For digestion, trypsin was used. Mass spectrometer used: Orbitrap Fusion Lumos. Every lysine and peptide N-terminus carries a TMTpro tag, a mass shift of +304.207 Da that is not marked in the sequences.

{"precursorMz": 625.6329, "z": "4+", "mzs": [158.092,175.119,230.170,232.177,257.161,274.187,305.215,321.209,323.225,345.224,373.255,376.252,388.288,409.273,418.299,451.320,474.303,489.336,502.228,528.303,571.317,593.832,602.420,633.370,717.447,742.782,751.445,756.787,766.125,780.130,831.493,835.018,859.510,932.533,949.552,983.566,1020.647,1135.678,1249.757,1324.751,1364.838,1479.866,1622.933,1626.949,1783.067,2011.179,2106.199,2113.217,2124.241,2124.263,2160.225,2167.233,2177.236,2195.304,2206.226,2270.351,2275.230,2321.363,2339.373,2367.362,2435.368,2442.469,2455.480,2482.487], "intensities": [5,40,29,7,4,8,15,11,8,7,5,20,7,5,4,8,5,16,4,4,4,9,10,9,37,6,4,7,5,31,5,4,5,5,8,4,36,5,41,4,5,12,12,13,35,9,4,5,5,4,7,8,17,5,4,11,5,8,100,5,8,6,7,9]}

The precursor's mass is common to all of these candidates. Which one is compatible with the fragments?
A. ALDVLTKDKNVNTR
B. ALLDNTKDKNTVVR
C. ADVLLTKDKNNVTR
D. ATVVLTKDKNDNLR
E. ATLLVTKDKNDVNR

B. Ion matches (b and y): 5 for A, 21 for B, 3 for C, 3 for D and 3 for E.

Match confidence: 0.99
Peak annotations: 175.119 -> y1+, 274.187 -> y2+, 373.255 -> y3+, 474.303 -> y4+, 1020.647 -> y6+, 1135.678 -> y7+, 835.018 -> y9++, 1783.067 -> y10+, 949.552 -> y11++, 633.370 -> y11+++, 2011.179 -> y12+, 2124.263 -> y13+, 376.252 -> b1+, 489.336 -> b2+, 602.420 -> b3+, 717.447 -> b4+, 831.493 -> b5+, 932.533 -> b6+, 1364.838 -> b7+, 1479.866 -> b8+, 742.782 -> b12+++, 158.092 -> y1-NH3+, 257.161 -> y2-NH3+, 571.317 -> y5-NH3+, 305.215 -> intact tag